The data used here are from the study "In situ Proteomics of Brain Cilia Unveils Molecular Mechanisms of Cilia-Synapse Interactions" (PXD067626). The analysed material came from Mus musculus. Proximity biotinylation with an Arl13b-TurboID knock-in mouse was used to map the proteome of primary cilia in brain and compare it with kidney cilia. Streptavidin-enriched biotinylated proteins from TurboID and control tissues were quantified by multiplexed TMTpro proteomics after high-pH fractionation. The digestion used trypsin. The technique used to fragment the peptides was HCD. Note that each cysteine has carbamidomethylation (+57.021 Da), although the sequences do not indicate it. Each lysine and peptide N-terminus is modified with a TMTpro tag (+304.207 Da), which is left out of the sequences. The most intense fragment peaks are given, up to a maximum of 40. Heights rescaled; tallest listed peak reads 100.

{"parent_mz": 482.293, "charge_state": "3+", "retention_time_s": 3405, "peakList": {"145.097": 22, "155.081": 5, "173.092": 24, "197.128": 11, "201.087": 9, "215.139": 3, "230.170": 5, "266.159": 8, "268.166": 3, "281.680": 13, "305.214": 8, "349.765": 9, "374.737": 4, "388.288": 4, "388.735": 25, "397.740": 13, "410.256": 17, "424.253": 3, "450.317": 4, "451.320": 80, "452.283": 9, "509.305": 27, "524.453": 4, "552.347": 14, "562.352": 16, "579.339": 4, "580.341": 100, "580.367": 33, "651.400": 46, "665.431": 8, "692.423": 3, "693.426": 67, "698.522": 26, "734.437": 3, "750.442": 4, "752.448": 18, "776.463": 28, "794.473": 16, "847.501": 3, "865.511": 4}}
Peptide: FGALTAEK
Probability: 99%
PTMs: only the fixed ones
Formula: C54[13C]14H111N11[15N]4O18
Calculated mass: 1443.8583 Da
Intensity explained: 81%
Cleavages seen: 7 of 7
From protein: Acyl-protein thioesterase 2 (Lypla2, Q9WTL7)
Neutral mass: 1443.857 Da
Identified fragments:
y1 451.320
y2 580.367
y3 651.400
y4 752.448
b1 452.283
b2 509.305
b3 580.341
b4 693.426
b5 794.473
b6 865.511
y2-H2O 562.352
y2-H2O²⁺ 281.680
y4-H2O 734.437
b5-H2O 776.463
b6-H2O 847.501
a3 552.347
a4 665.431
internal TA-CO 145.097
internal TA-H2O 155.081
internal TA 173.092
internal LT-H2O 197.128
internal AE 201.087
internal LT 215.139
tag ion 305.214